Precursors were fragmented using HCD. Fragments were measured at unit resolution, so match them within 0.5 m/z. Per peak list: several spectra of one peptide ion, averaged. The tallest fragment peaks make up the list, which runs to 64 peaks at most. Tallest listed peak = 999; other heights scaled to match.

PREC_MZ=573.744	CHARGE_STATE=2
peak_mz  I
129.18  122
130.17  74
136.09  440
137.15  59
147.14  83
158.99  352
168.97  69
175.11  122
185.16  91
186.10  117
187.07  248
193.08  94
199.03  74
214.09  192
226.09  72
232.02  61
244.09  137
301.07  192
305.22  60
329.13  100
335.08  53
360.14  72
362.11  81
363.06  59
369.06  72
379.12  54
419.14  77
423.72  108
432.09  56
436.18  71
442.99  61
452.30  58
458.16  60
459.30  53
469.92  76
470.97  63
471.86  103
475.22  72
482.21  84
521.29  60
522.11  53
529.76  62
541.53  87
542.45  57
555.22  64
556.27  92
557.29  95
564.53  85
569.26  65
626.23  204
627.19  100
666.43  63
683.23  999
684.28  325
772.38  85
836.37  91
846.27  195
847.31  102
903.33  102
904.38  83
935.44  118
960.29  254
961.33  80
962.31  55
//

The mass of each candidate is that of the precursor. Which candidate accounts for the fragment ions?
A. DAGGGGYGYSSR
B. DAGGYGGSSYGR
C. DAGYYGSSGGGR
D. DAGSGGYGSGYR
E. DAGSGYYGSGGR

Answer: B
Matched b and y ions: 10 for A, 15 for B, 8 for C, 7 for D and 7 for E.

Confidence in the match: almost certain
Peak identities: 683.23 y7+, 136.09 imm Y, 158.99 a2+, 684.28 y7+ isotope, 960.29 y10+, 187.07 b2+, 626.23 y6+, 846.27 y8+, 214.09 y2-H2O+, 301.07 b4+, 244.09 b3+, 175.11 y1+, 423.72 y8++, 471.86 y10-H2O++, 847.31 y8+ isotope, 903.33 y9+, 627.19 y6+ isotope, 564.53 precursor-H2O++, 482.21 y4+, 961.33 y10+ isotope, 226.09 b3-H2O+, 436.18 a5+, 168.97 b2-H2O+, 569.26 y5+, 232.02 y2+, 521.29 b6+, 452.30 y9++